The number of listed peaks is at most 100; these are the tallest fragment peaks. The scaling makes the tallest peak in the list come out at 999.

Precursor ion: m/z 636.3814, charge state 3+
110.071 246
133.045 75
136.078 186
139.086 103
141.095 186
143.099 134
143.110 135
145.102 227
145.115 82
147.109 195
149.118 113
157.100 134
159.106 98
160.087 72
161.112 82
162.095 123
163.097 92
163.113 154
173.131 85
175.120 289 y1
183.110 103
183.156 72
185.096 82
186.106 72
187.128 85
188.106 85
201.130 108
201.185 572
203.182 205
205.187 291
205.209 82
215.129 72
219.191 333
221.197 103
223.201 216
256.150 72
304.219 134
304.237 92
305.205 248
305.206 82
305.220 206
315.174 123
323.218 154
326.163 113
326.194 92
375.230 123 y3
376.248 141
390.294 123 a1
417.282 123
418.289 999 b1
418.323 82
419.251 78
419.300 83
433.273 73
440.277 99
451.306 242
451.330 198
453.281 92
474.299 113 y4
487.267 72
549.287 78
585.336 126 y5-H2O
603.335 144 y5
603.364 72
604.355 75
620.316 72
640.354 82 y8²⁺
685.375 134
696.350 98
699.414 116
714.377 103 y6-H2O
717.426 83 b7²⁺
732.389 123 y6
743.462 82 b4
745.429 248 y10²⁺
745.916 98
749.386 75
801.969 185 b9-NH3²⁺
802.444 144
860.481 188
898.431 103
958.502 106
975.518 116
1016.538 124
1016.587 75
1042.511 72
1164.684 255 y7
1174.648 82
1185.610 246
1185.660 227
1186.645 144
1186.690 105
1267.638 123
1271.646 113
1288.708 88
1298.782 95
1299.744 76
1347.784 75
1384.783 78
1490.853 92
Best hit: [iTRAQ8plex]-LPIDK[iTRAQ8plex]EEVSLR [very strong, 99%]
Elemental formula: C71[13C]14H147N21[15N]2O25
Mass error: -6.6 ppm
Bonds covered: 8 of 10
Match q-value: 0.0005
From protein: Structural maintenance of chromosomes protein (SMC3, A0ABI7W0R9)
Protein's organism: Felis catus

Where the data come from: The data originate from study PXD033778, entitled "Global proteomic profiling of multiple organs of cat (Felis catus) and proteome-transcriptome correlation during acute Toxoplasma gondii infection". The sample material stems from Felis catus. Sample details: time: 7 days post-infection. The proteins were cleaved with trypsin. The peptides were measured on TripleTOF 5600.